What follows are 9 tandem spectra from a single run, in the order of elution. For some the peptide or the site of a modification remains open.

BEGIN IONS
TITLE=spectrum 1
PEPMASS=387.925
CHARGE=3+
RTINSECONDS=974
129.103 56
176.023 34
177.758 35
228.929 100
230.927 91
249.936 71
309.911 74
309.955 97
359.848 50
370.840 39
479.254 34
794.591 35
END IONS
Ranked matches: not identified

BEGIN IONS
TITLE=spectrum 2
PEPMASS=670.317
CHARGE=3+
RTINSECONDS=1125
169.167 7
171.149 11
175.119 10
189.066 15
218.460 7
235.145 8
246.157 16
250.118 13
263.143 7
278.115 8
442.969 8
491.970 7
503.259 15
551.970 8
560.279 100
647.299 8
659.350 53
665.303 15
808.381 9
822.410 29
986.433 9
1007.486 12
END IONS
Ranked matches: no reliable match

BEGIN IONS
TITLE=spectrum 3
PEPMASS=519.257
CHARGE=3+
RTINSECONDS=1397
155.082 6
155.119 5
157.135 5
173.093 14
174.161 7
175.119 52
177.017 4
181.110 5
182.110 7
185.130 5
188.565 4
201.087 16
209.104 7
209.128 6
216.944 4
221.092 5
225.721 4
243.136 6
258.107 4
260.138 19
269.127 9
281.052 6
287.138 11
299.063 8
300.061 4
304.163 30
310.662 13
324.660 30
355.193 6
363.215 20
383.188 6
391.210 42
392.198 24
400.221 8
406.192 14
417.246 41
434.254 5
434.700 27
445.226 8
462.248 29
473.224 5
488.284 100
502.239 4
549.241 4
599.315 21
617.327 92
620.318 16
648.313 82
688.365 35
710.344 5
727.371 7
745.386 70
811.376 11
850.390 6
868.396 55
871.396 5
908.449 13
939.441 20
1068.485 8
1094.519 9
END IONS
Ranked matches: not identified

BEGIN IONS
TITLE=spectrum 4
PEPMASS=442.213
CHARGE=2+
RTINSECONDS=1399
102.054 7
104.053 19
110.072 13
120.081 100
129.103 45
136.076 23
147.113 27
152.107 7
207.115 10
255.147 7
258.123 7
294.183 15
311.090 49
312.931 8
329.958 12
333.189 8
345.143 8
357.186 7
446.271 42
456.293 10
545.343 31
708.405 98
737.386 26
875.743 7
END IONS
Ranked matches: none found

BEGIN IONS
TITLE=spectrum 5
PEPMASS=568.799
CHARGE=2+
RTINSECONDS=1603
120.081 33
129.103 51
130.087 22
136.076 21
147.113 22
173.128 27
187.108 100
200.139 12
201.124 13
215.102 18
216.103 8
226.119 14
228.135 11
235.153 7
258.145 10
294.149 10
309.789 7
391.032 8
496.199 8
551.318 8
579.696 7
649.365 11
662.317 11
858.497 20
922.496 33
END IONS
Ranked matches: {"DVSSVELLM(ox)K": 0.85}
Peaks accounted for:
| m/z | ion |
|---|---|
| 187.108 | a2 |
| 129.103 | y1-H2O |
| 922.496 | y8 |
| 130.087 | y1-NH3 |
| 147.113 | y1 |
| 858.497 | y8-CH4SO |
| 215.102 | b2 |
| 649.365 | y5 |
| 294.149 | y2 |

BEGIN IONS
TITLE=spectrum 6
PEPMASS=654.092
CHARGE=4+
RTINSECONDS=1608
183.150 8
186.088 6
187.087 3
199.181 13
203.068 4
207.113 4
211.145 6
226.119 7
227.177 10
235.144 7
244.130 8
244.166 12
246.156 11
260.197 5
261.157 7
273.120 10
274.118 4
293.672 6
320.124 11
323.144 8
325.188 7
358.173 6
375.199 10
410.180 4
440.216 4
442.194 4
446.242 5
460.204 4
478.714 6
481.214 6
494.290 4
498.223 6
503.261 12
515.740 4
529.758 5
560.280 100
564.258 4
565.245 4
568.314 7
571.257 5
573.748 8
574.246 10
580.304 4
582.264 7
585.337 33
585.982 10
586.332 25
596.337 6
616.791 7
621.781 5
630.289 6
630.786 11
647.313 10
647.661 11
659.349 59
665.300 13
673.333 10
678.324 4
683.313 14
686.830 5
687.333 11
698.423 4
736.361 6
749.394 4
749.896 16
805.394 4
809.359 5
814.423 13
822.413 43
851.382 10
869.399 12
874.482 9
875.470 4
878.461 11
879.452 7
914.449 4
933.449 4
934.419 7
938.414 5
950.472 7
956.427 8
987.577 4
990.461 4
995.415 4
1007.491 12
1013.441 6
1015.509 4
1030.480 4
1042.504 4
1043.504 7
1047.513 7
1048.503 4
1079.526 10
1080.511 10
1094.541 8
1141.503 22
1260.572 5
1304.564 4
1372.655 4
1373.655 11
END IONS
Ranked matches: unknown
Seems to contain ions of: NAHSATTWSGQYVGGAEAR [z=3] - b2 186.088, y2 246.156, b3 323.144, y3 375.199, b4 410.180, b5 481.214, y5 503.261, y6 560.280, b6 582.264, y7 659.349, b7 683.313, y8 822.413, y9 950.472, b9 956.427, y10 1007.491, b10 1013.441, b11 1141.503, b12 1304.564

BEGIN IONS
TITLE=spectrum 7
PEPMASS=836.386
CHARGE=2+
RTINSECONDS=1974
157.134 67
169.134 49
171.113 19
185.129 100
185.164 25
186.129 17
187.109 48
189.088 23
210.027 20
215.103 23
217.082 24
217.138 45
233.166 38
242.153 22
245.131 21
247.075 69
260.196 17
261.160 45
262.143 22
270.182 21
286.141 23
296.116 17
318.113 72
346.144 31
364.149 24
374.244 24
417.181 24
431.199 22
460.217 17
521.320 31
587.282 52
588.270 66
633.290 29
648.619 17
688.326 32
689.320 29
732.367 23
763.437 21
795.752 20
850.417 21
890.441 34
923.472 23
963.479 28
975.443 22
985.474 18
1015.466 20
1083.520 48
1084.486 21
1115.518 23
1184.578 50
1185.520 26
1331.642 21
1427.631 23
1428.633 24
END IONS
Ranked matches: {"LMNETC(cam)C(cam)LFENIK": 0.60}
Peaks accounted for:
| m/z | ion |
|---|---|
| 217.138 | a2 |
| 1428.633 | y11 iso1 |
| 374.244 | y3 |
| 1427.631 | y11 |
| 923.472 | y7 |
| 245.131 | b2 |
| 763.437 | y6 |
| 260.196 | y2 |

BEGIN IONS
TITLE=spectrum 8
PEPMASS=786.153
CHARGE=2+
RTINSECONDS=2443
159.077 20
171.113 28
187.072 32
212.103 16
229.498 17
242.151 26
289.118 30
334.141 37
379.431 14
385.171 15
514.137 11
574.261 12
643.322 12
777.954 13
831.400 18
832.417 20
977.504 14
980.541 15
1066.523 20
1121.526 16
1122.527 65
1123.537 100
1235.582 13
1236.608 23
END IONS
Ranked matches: none found

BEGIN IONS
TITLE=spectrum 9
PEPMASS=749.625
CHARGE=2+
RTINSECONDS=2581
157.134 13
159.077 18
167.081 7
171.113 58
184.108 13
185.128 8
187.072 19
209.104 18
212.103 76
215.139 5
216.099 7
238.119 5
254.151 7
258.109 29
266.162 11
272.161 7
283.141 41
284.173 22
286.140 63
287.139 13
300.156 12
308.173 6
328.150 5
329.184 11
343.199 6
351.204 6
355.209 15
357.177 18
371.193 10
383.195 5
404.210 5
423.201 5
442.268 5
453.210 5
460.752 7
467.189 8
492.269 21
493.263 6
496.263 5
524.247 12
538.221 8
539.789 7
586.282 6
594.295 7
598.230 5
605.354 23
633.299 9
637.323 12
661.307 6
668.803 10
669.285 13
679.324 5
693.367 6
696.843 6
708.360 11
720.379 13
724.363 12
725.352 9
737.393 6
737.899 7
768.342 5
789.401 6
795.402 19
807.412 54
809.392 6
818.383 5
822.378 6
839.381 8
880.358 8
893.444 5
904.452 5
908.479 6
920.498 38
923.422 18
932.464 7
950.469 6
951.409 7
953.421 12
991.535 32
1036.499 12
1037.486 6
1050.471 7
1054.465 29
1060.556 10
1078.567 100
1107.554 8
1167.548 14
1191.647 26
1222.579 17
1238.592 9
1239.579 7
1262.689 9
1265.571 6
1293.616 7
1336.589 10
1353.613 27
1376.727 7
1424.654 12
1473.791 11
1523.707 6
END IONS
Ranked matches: unidentified
Seems to contain ions of: VADALTNAVAHVDDMPNALSALSDLHAHK [z=4] - b2 171.113, y2 284.173, b3 286.140, y3 355.209, b4 357.177, y4 492.269, y5 605.354, y6 720.379, y7 807.412, y8 920.498, y9 991.535, y10 1078.567, y11 1191.647, y12 1262.689, y13 1376.727, y14 1473.791, b15 1523.707

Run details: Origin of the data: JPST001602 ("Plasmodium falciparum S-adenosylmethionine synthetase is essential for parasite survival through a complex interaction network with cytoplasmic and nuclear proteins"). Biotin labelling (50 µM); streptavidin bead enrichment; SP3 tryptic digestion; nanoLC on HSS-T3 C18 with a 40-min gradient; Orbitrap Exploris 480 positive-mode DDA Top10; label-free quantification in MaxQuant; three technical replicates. The sample: organism: Plasmodium falciparum; strain: NF54; extract: streptavidin pull-down of biotinylated proteins; method: nanoLC-MS/MS Orbitrap Exploris 480 DDA positive mode. Proteins were proteolysed with trypsin. The spectra were recorded with HCD fragmentation.